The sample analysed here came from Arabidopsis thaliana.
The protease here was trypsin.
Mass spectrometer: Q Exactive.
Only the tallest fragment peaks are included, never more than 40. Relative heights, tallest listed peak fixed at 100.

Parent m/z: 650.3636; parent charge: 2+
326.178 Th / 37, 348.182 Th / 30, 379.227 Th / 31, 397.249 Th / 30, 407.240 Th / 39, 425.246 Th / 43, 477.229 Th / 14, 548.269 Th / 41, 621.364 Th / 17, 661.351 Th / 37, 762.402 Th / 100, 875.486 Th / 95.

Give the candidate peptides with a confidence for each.
[-17.0265]-QLTVLTLAESNK, near certain, 99%

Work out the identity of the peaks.
mz,ion
348.182,y3 +SNK
477.229,y4 +E
548.269,y5 +A
661.351,y6 +L
762.402,y7 +T
875.486,y8 +L
425.246,b4
621.364,b6-H2O
397.249,a4

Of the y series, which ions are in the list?
y3, y4, y5, y6, y7 and y8.